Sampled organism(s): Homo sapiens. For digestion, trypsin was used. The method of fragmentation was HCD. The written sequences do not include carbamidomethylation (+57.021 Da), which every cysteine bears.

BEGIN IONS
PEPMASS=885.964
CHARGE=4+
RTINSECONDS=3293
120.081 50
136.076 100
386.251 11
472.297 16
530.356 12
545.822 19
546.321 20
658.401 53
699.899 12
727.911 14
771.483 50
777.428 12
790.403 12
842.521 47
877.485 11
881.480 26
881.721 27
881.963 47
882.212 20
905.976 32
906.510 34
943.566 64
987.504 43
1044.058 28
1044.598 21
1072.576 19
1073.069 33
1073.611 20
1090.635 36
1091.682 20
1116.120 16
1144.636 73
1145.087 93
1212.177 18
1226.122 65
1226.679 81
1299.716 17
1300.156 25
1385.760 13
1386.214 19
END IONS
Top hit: (ac)-DSAIGFSRVPPRIDSGLYLGSGYFTAIQNLRK
P(correct): 90%
Other candidates: none close
PTMs: acetylation on the N-terminus; Formula: C160H250N44O47; Backbone bonds with an ion: 9 of 31; Organism: Homo sapiens; Order not fixed by the main ion series: D1-L17, S21-Y23, Q28-K32
Marked peaks:
136.08	Y immonium
1226.12	b23²⁺
943.57	y8
658.40	y5
771.48	y6
120.08	F immonium
842.52	y7
987.50	b18²⁺
1090.64	y9
1073.07	b20²⁺ M+1
905.98	b17²⁺
1044.06	b19²⁺
881.72	precursor-NH3⁴⁺
881.48	precursor-H2O⁴⁺
1073.61	y9-NH3
546.32	y9²⁺ M+1
1072.58	b20²⁺
545.82	y9²⁺
386.25	y6²⁺